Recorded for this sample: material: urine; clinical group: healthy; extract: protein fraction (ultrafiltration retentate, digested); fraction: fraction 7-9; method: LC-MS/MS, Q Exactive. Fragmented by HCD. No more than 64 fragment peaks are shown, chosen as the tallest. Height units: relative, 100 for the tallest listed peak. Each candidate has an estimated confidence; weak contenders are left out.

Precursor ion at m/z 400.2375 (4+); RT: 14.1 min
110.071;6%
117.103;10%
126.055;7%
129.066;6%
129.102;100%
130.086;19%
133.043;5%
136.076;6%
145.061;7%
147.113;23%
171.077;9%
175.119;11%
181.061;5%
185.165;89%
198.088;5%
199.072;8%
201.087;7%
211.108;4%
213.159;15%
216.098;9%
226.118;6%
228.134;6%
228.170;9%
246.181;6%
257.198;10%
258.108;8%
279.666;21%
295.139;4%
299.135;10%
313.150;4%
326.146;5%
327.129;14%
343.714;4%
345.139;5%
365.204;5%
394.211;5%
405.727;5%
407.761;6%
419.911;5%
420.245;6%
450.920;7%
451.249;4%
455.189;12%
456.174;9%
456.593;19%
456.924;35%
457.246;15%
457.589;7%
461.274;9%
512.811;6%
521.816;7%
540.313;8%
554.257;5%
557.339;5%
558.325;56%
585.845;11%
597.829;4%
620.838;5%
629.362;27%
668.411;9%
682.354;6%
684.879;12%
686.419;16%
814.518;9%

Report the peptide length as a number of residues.
Residue count: 16.

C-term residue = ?
K, that is, lysine.

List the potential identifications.
LVQSGAEVKKPGASVK 0.99

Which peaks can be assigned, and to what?
  129.102 y1-H2O
  185.165 a2
  558.325 y6
  629.362 y13++
  147.113 y1
  279.666 y6++
  130.086 y1-NH3
  686.419 y7
  213.159 b2
  684.879 y14-NH3++
  585.845 y12++
  257.198 int. KK
  668.411 y7-H2O
  814.518 y8
  461.274 y5
  228.170 y2-H2O
  216.098 int. QS
  258.108 int. GAE
  540.313 y6-H2O
  201.087 int. AE
  145.061 int. SG
  521.816 y10++
  226.118 int. PGA
  129.066 int. GA
  407.761 y8++
  246.181 y2
  512.811 y10-H2O++
  228.134 int. VQ
  420.245 y13+++ isotope
  345.139 int. SGAE
  198.088 int. QS-H2O
  557.339 y11++
  419.911 y13+++
  313.150 int. PGAS
  343.714 y7++

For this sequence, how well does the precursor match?
A theoretical m/z of 400.2373 puts the error at +0.6 ppm.